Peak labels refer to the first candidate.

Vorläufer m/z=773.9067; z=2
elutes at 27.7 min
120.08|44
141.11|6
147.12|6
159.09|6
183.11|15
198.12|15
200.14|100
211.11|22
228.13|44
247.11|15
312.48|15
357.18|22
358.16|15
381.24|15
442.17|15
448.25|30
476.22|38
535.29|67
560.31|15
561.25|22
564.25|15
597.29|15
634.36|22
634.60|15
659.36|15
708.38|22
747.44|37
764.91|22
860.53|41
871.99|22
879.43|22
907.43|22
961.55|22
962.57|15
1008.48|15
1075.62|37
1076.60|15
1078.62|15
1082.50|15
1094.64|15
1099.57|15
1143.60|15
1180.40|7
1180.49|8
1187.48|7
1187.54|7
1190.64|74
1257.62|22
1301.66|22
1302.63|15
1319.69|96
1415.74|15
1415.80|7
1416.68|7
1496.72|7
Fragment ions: y4 at 448.25; y5 +S at 535.29; y6 +V at 634.36; y7 +L at 747.44; y8 +L at 860.53; y10 +NT at 1075.62; y11 +D at 1190.64; y12 +E at 1319.69; b2 +NL at 228.13; b3 +E at 357.18; b10 at 1099.57; y12-18 at 1301.66; y13-17 at 1415.74; y13-17^2 at 708.38; b2-17 at 211.11; a2 at 200.14; precursor-18^2 at 764.91; F immonium at 120.08
Peptide: NLEDNTLLVSGPFK
How sure: confident
Modified residues: none; Mass error: -3.2 ppm; Share of listed intensity explained: 58%; Cleavages seen: 8 of 13; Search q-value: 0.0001; Measured neutral mass: 1545.799 Da; Residues whose order the peaks leave open: N1-L2, N5-T6, G11-K14

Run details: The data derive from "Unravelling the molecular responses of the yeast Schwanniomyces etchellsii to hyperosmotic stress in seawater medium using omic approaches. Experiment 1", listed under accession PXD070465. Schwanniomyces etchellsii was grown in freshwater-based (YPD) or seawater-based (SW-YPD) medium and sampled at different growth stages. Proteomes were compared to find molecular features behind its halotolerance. Sample conditions: organism: Schwanniomyces etchellsii; strain: CECT 11406; material: yeast cells. Digestion protease: trypsin. Mass spectrometer used: TripleTOF 6600+.